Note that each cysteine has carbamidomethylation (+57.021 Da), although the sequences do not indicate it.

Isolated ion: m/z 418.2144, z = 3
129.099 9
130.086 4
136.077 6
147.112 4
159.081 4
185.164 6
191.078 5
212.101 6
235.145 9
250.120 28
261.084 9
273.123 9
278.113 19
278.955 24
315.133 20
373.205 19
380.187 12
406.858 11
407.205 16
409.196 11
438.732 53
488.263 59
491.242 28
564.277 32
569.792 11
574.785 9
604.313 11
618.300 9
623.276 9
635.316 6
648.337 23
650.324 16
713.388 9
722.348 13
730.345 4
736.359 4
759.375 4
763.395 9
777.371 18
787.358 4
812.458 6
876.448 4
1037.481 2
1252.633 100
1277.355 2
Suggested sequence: NYVVEKM[Oxidation]PEK (0.99)
Molecular formula: C55H89N13O18S | Explained intensity: 40% | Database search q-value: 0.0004 | Protein match: Amine oxidase (IL4I1, A0A8D0TQD1) | Location: 165-174 | Organism: Sus scrofa | Residues whose order the peaks leave open: K6-M7, P8-E9
Labelled peaks:
| m/z | ion |
|---|---|
| 130.09 | y1-NH3 |
| 136.08 | imm Y |
| 147.11 | y1 |
| 250.12 | a2 |
| 261.08 | b2-NH3 |
| 278.11 | b2 |
| 373.21 | y3 |
| 380.19 | y6-H2O 2+ |
| 438.73 | y7 2+ |
| 488.26 | y8 2+ |
| 569.79 | y9 2+ |
| 648.34 | y5 |
| 759.38 | y6-H2O |
| 777.37 | y6 |
| 876.45 | y7 |

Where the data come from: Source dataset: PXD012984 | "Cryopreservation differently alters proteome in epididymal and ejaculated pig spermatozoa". The analysed material came from Sus scrofa domesticus. Conditions of this sample: material: spermatozoa. Protease: trypsin. MS used: TripleTOF 5600.